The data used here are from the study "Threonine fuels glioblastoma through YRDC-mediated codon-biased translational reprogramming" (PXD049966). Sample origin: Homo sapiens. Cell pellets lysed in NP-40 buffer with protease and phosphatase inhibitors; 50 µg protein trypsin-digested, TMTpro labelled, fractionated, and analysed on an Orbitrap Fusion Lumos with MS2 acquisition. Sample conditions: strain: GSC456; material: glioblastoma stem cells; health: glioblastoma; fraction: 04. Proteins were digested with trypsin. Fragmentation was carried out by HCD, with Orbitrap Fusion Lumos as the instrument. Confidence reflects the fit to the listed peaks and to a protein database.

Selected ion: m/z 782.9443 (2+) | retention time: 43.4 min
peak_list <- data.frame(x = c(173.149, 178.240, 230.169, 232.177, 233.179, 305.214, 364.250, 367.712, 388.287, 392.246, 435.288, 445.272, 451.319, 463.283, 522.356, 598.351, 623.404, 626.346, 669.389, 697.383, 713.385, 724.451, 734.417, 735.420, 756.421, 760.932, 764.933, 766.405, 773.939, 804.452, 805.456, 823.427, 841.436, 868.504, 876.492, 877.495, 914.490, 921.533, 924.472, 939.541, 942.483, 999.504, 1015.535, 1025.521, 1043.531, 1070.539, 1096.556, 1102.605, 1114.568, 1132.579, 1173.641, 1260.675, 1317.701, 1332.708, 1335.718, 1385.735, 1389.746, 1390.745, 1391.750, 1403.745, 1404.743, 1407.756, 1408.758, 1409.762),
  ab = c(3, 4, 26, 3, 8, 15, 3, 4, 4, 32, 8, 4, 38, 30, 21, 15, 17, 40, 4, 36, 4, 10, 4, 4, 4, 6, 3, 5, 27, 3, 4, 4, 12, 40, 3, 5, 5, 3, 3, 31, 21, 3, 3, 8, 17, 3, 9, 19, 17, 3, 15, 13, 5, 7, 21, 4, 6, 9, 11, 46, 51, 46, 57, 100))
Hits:
  (+304.21)-SAYASGTTAK(+304.21), secure
Chemical formula: C56[13C]14H115N13[15N]4O22; Matched intensity: 52%; Bond coverage: 8 of 9; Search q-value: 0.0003; From protein: Afadin (AFDN, P55196); Protein positions: 1187-1196; Taxon: Homo sapiens
Matched peaks:
451.32 y1+
522.36 y2+
623.40 y3+
724.45 y4+
868.50 y6+
939.54 y7+
1102.61 y8+
1173.64 y9+
392.25 b1+
463.28 b2+
626.35 b3+
697.38 b4+
841.44 b6+
942.48 b7+
1043.53 b8+
1114.57 b9+
921.53 y7-H2O+
445.27 b2-H2O+
766.41 b5-H2O+
823.43 b6-H2O+
924.47 b7-H2O+
1025.52 b8-H2O+
1096.56 b9-H2O+
364.25 a1+
435.29 a2+
598.35 a3+
669.39 a4+
914.49 a7+
1015.54 a8+
773.94 prec-H2O++
305.21 tag ion